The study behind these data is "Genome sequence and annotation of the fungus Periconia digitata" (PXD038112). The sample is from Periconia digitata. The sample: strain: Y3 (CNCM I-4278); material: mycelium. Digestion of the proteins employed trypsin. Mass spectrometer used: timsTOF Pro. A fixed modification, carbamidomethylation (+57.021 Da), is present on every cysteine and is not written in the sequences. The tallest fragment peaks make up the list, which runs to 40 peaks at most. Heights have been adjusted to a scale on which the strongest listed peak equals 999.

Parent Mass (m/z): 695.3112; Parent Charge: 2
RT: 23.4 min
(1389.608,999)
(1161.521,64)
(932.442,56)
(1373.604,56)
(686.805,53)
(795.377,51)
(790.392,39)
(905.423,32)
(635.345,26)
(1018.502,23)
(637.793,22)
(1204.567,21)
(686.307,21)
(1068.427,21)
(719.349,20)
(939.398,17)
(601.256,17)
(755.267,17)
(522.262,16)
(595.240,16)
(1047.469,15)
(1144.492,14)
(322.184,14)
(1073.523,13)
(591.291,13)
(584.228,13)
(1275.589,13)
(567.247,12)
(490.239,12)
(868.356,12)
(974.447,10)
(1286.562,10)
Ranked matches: {"DLNDHCLAEFR": "confident, 99%"}
Mods: only the fixed ones | Cleavages seen: 9 of 10 | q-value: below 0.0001 | Source protein: CHCH domain-containing protein (PDIGIT_LOCUS4181, A0A9W4XGL2) | Taxon: Periconia digitata | Precursor neutral mass: 1388.608 Da
What each peak is:
y2: 322.184
y4: 522.262
y5: 635.345
y6: 795.377
y7: 932.442
y8: 1047.469
y9: 1161.521
y10²⁺: 637.793
b5: 595.240
b6: 755.267
b7: 868.356
b8: 939.398
b9: 1068.427
y9-NH3: 1144.492
a5: 567.247
prec-H2O²⁺: 686.307
prec-NH3²⁺: 686.805
prec: 1389.608